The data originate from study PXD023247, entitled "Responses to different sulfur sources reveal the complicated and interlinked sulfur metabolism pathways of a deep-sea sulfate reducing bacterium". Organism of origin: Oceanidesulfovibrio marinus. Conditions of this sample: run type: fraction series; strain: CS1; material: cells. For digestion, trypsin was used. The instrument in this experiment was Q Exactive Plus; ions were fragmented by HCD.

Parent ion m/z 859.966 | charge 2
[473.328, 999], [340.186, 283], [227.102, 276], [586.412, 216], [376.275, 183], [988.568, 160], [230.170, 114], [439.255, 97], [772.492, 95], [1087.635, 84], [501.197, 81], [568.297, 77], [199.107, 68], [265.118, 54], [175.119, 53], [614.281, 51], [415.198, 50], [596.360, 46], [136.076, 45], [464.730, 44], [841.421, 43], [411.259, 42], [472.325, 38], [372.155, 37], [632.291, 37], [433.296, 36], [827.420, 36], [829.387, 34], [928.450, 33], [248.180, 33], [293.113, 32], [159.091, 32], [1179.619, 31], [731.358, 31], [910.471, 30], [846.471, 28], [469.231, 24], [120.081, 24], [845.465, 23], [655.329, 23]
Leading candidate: EYPELVESWLPK[TMT6plex]
Assignment confidence: firm, 99%
PTMs: a TMT 6/10/11-plex tag on K12
Elemental formula: C79[13C]4H124N15[15N]O23
Explained intensity: 83%
Bonds covered: 7 of 11
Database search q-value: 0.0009
Measured neutral mass: 1717.917 Da
Annotation: 136.076 Imm-Y, 159.091 Imm-W, 199.107 internal PE-CO, 227.102 internal PE, 230.170 whole tag, 265.118 a2, 293.113 b2, 340.186 internal PEL, 372.155 b3-H2O, 376.275 y1, 439.255 internal PELV, 473.328 y2, 501.197 b4-H2O, 568.297 internal PELVE, 586.412 y3, 614.281 b5-H2O, 632.291 b5, 655.329 internal PELVES, 731.358 b6, 772.492 y4, 988.568 y6, 1087.635 y7